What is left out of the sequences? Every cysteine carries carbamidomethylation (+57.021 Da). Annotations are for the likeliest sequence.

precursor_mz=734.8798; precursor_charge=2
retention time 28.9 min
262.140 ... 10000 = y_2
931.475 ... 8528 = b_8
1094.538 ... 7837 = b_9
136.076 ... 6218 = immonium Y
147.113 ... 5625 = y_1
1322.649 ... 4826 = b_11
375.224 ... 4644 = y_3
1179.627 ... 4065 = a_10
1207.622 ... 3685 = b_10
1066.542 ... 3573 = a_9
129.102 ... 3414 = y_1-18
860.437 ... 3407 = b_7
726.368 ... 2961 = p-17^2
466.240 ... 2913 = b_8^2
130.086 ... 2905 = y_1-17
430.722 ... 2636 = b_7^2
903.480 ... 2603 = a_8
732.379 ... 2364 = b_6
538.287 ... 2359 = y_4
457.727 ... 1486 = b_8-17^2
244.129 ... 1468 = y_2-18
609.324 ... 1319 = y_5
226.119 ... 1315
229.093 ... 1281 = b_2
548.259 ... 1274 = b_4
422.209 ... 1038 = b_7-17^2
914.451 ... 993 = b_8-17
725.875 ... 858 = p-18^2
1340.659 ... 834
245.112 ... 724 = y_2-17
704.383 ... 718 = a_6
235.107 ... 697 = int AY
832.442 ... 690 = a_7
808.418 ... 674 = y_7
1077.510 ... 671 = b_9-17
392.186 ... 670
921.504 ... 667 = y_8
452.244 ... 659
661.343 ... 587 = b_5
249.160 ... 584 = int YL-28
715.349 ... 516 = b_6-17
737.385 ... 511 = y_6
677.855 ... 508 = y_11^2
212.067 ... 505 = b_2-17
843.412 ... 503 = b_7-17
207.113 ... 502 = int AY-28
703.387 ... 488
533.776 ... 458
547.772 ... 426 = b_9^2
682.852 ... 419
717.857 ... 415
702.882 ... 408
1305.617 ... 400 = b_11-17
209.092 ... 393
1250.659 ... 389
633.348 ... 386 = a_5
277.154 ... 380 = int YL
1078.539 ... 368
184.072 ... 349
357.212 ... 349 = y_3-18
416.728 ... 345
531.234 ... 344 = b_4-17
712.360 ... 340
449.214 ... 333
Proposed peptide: NNYRLAQAYLDK - 0.99
PTMs: none
Monoisotopic mass: 1467.7470 Da
Precursor mass error: -1.3 ppm
Backbone bonds with an ion: 10 of 11
Neutral mass: 1467.745 Da
Order not fixed by the main ion series: Y3-R4

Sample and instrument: Sample conditions: run type: standard. Dissociation method: HCD. No biological sample was used; the peptides were synthesised.